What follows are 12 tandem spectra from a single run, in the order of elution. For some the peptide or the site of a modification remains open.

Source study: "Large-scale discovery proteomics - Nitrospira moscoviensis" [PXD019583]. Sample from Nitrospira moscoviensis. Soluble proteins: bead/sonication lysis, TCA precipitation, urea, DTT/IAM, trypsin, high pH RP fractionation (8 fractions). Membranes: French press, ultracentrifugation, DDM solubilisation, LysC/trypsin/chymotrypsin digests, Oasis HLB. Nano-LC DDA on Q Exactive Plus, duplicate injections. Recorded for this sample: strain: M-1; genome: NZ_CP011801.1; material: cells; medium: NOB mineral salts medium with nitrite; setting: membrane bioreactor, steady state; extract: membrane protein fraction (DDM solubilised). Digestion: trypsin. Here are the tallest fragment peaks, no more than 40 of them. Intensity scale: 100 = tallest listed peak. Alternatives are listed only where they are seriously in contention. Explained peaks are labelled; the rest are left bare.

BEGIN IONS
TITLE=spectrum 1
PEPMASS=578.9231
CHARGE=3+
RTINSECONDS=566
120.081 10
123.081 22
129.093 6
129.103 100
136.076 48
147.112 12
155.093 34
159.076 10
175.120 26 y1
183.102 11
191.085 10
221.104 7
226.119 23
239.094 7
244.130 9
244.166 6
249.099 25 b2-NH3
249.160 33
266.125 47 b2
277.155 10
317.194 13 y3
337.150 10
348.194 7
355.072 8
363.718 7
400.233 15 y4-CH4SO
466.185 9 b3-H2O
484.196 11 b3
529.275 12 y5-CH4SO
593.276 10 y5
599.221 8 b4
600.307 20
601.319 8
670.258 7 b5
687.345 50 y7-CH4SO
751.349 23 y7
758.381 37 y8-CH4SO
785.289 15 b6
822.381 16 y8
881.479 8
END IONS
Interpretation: HQW[+31.9898]DADKASAEM[+15.9949]AAR
Assignment confidence: 90%
PTMs: dioxidation on W3 and oxidation on M12 | Formula: C70H107N23O27S | Matched intensity: 43% | Precursor neutral mass: 1733.747 Da

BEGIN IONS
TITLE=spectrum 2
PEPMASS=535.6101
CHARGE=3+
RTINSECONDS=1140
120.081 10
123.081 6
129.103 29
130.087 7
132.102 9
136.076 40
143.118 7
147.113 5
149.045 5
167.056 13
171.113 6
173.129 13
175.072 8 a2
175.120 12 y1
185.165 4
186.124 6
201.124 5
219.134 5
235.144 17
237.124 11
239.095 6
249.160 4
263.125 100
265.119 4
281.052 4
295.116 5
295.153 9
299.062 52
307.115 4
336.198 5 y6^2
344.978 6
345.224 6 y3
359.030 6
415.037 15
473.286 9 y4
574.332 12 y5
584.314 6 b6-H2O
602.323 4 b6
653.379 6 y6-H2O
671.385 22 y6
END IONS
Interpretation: DSTGKIMEAPTQLGR selected as M+1
Assignment confidence: 90%
PTMs: none | Formula: C66H114N20O24S | Matched intensity: 18% | Precursor neutral mass: 1603.808 Da (M+1 peak)

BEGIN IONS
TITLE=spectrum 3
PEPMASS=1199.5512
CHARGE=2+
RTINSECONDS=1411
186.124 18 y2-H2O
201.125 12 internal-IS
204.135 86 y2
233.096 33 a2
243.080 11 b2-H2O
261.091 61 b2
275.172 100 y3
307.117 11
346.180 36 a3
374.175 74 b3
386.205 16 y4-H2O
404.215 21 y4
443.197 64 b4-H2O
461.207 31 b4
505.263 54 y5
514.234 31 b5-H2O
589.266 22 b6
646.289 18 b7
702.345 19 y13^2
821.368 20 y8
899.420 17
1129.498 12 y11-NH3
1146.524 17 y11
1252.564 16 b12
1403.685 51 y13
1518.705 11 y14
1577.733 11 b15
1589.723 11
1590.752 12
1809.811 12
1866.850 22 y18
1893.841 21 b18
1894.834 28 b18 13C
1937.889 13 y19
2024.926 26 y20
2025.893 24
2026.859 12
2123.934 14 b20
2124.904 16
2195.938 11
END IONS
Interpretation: [+27.9949]-TMISAGGYADTRPVESNDTEAGK
Assignment confidence: 90%
PTMs: formylation on the N-terminus | Formula: C98H156N28O40S | Matched intensity: 89% | Precursor neutral mass: 2397.088 Da

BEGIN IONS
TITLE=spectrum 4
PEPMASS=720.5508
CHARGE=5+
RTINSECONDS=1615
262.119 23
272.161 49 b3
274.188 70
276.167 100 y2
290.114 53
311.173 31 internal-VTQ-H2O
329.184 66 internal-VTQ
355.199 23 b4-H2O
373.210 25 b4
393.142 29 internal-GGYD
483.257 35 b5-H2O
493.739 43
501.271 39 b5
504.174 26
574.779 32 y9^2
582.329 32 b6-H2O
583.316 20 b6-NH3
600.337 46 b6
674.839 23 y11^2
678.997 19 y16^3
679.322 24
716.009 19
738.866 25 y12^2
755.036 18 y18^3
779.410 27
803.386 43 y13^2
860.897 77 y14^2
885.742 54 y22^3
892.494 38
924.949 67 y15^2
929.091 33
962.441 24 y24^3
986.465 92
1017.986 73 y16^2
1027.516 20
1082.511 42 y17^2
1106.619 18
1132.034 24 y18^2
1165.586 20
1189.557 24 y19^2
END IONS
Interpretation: TAVTQVLTEGGYDVEWKDEQTVHTGYREETR selected as M+1
Assignment confidence: 99%
PTMs: none | Formula: C155H237N43O56 | Matched intensity: 67% | Precursor neutral mass: 3597.718 Da (M+1 peak)

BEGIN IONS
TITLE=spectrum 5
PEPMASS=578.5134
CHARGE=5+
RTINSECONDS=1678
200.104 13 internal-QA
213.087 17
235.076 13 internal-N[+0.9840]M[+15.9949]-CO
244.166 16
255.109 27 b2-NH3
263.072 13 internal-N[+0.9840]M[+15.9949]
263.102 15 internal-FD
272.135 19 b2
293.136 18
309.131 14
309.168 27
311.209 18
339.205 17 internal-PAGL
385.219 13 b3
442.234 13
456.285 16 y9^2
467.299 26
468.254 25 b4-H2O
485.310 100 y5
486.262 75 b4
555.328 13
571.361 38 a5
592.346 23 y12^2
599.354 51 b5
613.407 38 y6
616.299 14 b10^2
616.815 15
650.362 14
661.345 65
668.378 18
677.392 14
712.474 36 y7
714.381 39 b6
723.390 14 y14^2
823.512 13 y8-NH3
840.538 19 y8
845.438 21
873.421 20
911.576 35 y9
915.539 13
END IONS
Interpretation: DRLTIN[+0.9840]M[+15.9949]VDRVLFDSGQAQVKPAGLK
Assignment confidence: 98%
PTMs: deamidation on N6 and oxidation on M7 | Formula: C125H210N36O40S | Matched intensity: 66% | Precursor neutral mass: 2887.531 Da

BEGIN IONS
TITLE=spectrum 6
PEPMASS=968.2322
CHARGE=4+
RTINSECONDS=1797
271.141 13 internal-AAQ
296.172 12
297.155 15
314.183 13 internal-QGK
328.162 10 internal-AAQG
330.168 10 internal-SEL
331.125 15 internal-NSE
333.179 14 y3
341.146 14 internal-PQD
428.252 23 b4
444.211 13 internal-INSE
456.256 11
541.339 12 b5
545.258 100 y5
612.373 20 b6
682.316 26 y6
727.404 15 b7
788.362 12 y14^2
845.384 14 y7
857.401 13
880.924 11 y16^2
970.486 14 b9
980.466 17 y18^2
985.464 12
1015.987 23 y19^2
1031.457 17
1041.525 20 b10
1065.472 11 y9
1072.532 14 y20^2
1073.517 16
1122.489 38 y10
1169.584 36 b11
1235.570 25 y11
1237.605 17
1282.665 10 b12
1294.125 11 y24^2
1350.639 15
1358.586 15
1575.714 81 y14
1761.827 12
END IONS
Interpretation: IAKDLADNEAQINSELLAAQGKPQDIGGYYHPDDAK selected as M+1
Assignment confidence: 95%
PTMs: none | Formula: C168H262N46O59 | Matched intensity: 80% | Precursor neutral mass: 3868.900 Da (M+1 peak)

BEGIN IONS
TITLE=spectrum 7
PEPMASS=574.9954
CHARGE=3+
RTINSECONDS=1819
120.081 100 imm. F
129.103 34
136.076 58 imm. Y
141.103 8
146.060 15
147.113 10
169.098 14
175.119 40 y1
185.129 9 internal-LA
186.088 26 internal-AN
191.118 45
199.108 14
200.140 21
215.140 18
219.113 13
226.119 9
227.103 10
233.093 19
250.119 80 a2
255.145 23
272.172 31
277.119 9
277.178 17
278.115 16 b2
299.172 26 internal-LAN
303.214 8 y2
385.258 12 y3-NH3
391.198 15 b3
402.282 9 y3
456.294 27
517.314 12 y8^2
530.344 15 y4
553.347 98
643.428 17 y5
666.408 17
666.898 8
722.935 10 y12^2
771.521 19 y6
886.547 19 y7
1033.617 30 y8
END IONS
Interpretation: NYLANIFDKLQVKR selected as M+1
Assignment confidence: 98%
PTMs: none | Formula: C79H128N22O21 | Matched intensity: 53% | Precursor neutral mass: 1721.964 Da (M+1 peak)

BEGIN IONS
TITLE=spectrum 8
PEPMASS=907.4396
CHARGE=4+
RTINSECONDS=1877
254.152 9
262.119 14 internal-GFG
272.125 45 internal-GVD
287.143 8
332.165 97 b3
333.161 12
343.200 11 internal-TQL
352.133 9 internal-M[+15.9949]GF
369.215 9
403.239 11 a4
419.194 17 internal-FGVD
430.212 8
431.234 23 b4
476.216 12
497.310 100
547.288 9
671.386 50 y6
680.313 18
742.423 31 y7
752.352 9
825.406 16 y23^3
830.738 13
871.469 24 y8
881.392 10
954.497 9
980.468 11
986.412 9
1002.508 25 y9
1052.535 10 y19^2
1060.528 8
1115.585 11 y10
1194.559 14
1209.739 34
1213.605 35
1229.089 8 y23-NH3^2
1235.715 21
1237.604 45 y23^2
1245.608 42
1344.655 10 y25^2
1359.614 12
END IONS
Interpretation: SMLVM[+15.9949]GFGVDVPTGDTNERDSTGKIMEAPTQLGR selected as M+1
Assignment confidence: 90%
PTMs: oxidation on M5 | Formula: C151H249N43O54S3 | Matched intensity: 53% | Precursor neutral mass: 3625.729 Da (M+1 peak)

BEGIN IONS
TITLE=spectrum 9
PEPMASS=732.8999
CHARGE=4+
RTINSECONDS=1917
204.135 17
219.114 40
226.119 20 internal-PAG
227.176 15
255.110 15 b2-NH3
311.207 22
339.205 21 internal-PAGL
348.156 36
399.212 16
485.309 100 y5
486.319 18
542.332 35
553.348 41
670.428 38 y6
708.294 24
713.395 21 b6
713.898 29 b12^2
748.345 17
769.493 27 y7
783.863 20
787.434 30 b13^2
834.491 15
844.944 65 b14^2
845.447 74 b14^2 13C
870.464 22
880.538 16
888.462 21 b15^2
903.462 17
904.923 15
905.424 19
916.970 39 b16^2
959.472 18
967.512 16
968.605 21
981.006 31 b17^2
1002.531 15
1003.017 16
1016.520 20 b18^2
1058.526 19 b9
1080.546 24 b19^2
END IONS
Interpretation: DRLTINMVDRVLFDSGQAQVK[+57.0215]PAGLK
Assignment confidence: 30%
Other possibilities: DRLTINMVDRVLFDSGQAQVKPAGLK[+57.0215] (prob. 5%)
These differ only in where the modification sits.
Precursor neutral mass: 2927.570 Da

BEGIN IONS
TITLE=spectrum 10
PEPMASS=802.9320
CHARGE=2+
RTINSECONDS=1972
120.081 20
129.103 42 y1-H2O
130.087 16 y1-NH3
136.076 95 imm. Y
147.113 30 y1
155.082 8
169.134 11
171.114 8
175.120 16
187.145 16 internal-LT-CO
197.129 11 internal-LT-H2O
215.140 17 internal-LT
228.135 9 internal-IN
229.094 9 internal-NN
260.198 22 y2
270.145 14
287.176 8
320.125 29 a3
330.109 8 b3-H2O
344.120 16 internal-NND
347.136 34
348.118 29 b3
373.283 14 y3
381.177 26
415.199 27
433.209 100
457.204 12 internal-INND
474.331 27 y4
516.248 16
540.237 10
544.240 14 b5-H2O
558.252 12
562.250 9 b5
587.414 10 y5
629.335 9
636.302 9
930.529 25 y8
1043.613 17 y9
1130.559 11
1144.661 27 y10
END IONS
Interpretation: YN[-17.0265]SLTINNDITLLK
Assignment confidence: 70%
Precursor neutral mass: 1603.849 Da

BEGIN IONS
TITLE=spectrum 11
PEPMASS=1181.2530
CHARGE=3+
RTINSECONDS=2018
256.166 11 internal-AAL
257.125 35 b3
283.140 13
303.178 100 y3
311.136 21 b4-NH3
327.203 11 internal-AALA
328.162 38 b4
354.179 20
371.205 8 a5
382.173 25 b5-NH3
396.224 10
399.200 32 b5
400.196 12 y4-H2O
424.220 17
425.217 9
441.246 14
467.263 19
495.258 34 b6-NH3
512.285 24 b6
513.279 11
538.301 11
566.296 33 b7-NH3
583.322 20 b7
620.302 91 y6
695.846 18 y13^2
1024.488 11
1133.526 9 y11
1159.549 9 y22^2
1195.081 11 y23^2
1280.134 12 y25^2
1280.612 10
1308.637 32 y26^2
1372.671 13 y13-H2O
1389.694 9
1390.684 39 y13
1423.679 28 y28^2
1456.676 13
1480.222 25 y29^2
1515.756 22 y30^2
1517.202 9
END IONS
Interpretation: AANAALALTEGGLAAAEIHGYADTRPVMAN[+0.9840]TTDAGR
Assignment confidence: 90%
PTMs: deamidation on N30 | Formula: C149H241N45O53S | Matched intensity: 80% | Precursor neutral mass: 3540.737 Da

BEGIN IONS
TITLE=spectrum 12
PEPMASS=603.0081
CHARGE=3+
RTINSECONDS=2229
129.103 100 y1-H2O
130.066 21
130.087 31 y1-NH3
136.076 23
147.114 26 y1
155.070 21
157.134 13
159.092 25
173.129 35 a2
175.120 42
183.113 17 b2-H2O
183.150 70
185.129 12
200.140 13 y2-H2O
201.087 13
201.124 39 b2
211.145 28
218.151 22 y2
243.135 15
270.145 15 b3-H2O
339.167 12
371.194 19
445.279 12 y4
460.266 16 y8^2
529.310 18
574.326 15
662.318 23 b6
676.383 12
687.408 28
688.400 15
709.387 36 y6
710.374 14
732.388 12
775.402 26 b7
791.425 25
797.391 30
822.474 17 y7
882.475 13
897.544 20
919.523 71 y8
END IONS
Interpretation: ISSMKDLLPILEQVAK with a sodium ion in place of a proton (+21.982 Da); the site is not settled
Assignment confidence: 90%
Precursor neutral mass: 1806.002 Da